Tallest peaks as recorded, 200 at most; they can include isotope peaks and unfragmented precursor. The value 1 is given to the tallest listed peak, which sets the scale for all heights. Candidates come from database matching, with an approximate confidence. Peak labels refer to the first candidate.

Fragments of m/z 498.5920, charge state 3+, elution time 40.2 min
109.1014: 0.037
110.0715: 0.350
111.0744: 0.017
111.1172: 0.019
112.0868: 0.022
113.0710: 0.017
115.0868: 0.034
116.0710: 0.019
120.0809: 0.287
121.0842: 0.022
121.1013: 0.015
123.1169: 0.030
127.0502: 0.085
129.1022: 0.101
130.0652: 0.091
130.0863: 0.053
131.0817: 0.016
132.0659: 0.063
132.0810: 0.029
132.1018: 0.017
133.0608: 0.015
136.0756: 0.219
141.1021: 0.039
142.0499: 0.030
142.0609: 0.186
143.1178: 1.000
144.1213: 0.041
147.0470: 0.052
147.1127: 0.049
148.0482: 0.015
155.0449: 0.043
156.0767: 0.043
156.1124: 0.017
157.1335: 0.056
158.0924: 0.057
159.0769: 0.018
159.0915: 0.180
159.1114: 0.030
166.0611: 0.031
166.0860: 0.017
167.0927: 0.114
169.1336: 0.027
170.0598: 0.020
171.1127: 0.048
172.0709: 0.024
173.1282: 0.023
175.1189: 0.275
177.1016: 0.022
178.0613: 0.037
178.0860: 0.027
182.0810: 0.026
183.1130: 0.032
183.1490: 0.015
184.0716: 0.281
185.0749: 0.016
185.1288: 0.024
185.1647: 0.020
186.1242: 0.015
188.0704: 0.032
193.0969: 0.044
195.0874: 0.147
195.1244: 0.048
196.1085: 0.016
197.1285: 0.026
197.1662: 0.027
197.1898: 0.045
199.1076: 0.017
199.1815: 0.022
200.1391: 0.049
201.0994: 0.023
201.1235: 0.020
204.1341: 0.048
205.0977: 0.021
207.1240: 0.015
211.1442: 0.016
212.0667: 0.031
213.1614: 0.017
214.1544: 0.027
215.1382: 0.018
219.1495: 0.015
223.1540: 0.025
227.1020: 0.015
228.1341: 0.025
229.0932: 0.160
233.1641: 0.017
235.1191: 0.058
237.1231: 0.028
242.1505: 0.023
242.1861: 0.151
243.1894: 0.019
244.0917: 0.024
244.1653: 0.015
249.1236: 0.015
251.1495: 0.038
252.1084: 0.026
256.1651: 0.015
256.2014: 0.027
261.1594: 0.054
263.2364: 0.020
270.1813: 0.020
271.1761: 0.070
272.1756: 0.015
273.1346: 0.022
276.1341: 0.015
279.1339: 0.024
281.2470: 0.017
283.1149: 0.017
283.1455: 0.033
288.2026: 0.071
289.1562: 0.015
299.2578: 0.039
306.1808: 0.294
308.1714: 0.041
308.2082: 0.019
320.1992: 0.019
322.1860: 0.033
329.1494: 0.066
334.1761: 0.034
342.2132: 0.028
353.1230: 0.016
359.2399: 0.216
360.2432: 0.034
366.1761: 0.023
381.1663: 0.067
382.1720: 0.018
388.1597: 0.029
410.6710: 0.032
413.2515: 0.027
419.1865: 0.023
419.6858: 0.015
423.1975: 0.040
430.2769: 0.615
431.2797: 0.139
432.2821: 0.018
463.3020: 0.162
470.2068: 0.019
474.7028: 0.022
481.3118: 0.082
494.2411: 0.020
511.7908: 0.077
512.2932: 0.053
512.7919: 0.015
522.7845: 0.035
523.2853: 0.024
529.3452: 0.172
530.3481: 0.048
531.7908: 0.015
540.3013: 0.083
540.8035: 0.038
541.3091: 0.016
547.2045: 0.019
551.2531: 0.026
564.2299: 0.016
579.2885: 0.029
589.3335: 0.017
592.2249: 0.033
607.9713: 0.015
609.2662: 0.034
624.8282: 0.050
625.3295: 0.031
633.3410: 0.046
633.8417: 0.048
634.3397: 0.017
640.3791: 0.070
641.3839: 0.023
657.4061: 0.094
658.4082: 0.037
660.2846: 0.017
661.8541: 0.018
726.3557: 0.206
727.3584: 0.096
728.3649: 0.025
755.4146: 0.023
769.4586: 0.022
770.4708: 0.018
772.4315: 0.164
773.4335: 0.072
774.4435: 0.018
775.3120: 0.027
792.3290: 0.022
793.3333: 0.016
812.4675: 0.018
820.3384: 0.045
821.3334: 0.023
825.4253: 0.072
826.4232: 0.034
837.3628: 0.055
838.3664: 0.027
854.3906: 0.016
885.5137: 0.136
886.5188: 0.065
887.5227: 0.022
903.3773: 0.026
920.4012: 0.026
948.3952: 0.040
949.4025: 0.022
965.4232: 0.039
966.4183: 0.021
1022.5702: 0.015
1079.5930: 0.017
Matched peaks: 175.12 y1 +R | 288.20 y2 +L | 359.24 y3 +A | 430.28 y4 +A | 529.35 y5 +V | 657.41 y6 +Q | 772.43 y7 +D | 885.51 y8 +L | 1022.57 y9 +H | 511.79 y9(2+) | 1079.59 y10 +G | 540.30 y10(2+) | 633.34 y11(2+) +W | 229.09 b2 +(+57.02)-GN | 837.36 b7 | 419.19 b7(2+) | 965.42 b8 +Q | 158.09 y1-NH3 | 271.18 y2-NH3 | 342.21 y3-NH3 | 413.25 y4-NH3 | 640.38 y6-NH3 | 531.79 y10-NH3(2+) | 624.83 y11-NH3(2+) | 212.07 b2-NH3 | 592.22 b5-NH3 | 820.34 b7-NH3 | 410.67 b7-NH3(2+) | 948.40 b8-NH3 | 474.70 b8-NH3(2+) | 201.10 a2 | 242.15 internal VAA | 256.17 internal AAL | 308.17 internal GHL | 366.18 internal HLD | 381.17 internal WGH | 423.20 internal GHLD | 110.07 imm H | 112.09 imm R-NH3 | 159.09 imm W | 111.07 imm H M+1 | 360.24 y3 M+1 | 382.17 internal WGH M+1 | 419.69 b7(2+) M+1 | 431.28 y4 M+1 | 432.28 y4 M+2 | 512.29 y9(2+) M+1 | 512.79 y9(2+) M+2 | 530.35 y5 M+1 | 540.80 y10(2+) M+1 | 541.31 y10(2+) M+2 | 625.33 y11-NH3(2+) M+1 | 633.84 y11(2+) M+1 | 634.34 y11(2+) M+2 | 641.38 y6-NH3 M+1 | 658.41 y6 M+1 | 773.43 y7 M+1 | 774.44 y7 M+2 | 838.37 b7 M+1 | 886.52 y8 M+1 | 887.52 y8 M+2 | 949.40 b8-NH3 M+1 | 966.42 b8 M+1
Peptide call: (+57.02)-GNWGHLDQVAALR
Estimated probability: 70%
Also possible: n/a

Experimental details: Digestion enzyme: trypsin. Peptides were fragmented with HCD.